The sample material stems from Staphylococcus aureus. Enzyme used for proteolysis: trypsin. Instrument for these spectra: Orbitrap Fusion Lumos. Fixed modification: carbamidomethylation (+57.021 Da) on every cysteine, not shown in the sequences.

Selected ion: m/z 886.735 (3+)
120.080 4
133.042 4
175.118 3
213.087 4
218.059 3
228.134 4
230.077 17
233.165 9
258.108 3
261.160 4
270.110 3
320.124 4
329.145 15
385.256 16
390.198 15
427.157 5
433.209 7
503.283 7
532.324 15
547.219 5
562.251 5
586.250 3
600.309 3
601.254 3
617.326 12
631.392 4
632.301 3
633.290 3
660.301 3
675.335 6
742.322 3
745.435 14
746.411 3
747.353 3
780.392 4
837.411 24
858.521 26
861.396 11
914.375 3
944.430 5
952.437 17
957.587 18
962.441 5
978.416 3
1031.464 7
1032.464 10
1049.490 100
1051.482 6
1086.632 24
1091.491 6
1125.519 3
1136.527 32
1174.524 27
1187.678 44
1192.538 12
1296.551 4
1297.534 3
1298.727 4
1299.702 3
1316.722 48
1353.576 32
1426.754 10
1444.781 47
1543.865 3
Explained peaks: 390.198 = y3; 503.283 = y4; 617.326 = y5; 780.392 = y6; 837.411 = y7; 952.437 = y8; 1049.490 = y9; 1136.527 = y10; 1296.551 = y11; 1353.576 = y12; 261.160 = b2; 433.209 = b4; 675.335 = b6; 861.396 = b8; 962.441 = b9; 1091.491 = b10; 1192.538 = b11; 1032.464 = y9-NH3; 944.430 = b9-H2O; 1174.524 = b11-H2O; 233.165 = a2; 213.087 = int PD; 218.059 = int GC; 228.134 = int NI; 270.110 = int PDG; 320.124 = int FGD; 547.219 = int PDGYN; 660.301 = int PDGYNI; 120.080 = Imm-F; 133.042 = Imm-C(cam)
Match: LFGDLEADTETIGCSPDGYNINEK, probability 98%
PTMs: only the fixed ones; Calculated mass: 2657.1803 Da; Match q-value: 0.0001; From protein: Phosphoglucosamine mutase (glmM, P65704); Protein positions: 194-217; Protein's organism: Staphylococcus aureus; Precursor neutral mass: 2657.183 Da; Order not shown by the fragments: L1-F2, G3-D4, L5-E6, A7-D8, N22-K24